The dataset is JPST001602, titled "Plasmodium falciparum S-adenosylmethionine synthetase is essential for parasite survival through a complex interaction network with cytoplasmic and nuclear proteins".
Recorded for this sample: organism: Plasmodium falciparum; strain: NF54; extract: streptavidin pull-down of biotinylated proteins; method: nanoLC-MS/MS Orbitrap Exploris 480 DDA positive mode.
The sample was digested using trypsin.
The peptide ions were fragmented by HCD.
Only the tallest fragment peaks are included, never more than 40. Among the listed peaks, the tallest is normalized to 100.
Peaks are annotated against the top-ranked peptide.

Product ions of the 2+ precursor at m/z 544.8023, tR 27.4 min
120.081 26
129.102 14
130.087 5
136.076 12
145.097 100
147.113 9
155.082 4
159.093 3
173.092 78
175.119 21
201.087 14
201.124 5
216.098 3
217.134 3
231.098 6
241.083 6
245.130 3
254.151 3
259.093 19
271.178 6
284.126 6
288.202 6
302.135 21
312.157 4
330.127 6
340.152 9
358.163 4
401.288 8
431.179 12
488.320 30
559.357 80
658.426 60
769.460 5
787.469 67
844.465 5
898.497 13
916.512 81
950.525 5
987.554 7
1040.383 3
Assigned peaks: 175.119 = y(1) | 288.202 = y(2) | 401.288 = y(3) | 488.320 = y(4) | 559.357 = y(5) | 658.426 = y(6) | 787.469 = y(7) | 916.512 = y(8) | 987.554 = y(9) | 173.092 = b(2) | 302.135 = b(3) | 431.179 = b(4) | 271.178 = y(2)-NH3 | 769.460 = y(7)-H2O | 898.497 = y(8)-H2O | 155.082 = b(2)-H2O | 284.126 = b(3)-H2O | 145.097 = a(2) | 201.087 = internal-AE | 201.124 = internal-SL | 231.098 = internal-EE-CO | 241.083 = internal-EE-H2O | 259.093 = internal-EE | 330.127 = internal-AEE | 340.152 = internal-EEV-H2O | 358.163 = internal-EEV
Likeliest peptide: TAEEVASLIR
Reliability: almost certain
Molecular formula: C46H81N13O17; Calculated mass: 1087.5873 Da; Neutral mass: 1087.590 Da; Order taken from the database: none